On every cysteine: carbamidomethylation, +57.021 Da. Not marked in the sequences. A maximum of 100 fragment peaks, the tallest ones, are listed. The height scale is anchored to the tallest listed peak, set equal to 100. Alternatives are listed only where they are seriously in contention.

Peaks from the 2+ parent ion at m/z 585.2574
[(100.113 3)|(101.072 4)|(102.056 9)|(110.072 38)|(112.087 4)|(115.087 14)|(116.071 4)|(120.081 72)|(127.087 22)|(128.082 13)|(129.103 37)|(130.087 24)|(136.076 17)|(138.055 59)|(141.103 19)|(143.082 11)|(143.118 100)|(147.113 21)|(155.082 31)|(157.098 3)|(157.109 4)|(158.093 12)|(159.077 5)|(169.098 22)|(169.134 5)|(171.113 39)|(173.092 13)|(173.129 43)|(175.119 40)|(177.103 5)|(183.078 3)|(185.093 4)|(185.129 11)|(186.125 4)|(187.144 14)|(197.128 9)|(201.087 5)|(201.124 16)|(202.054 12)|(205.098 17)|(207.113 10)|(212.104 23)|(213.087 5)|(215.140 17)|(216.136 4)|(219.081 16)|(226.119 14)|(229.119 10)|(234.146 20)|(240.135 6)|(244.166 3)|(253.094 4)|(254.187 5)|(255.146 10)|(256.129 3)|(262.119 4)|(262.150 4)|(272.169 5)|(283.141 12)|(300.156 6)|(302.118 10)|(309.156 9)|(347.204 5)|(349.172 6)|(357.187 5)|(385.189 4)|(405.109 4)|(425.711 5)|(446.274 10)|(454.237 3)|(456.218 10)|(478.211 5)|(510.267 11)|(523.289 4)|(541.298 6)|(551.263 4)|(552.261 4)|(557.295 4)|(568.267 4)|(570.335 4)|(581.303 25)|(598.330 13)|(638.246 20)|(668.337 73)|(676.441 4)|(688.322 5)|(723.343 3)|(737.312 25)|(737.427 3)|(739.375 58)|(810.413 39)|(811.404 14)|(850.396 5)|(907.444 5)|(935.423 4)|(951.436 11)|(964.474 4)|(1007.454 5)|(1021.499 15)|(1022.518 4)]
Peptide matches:
#1 AM(ox)TIVCEDSK, probability 0.90
Chemical formula: C46H80N12O19S2; Calculated monoisotopic mass: 1168.5104 Da; Mass error: -8.7 ppm; Matched intensity: 17%; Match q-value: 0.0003; Protein: Eukaryotic translation initiation factor 3 subunit I (tif-34, Q7RXH4); Position in protein: 140-149; Protein's organism: Neurospora crassa; Measured neutral mass: 1168.500 Da; Order taken from the database: A1-M2
Assigned peaks: 129.10 -> y1-18; 155.08 -> b2-64; 737.31 -> y6; 130.09 -> y1-17; 147.11 -> y1; 638.25 -> y5; 234.15 -> y2; 219.08 -> b2; 951.44 -> y8; 302.12 -> b3-18; 102.06 -> immonium E; 349.17 -> y3; 478.21 -> y4; 850.40 -> y7; 216.14 -> y2-18; 256.13 -> b3-64

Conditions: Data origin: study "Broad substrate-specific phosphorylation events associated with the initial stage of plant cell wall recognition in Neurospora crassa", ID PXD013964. Species of origin: Neurospora crassa. Conditions of this sample: strain: FGSC 2489; genotype: wild type; medium: Vogel's salts, pre-grown on 2% sucrose; treatment: D-xylose; dose: 2 mM; time: 2 minute. Digestion enzyme: trypsin. Note that the instrument was Q Exactive.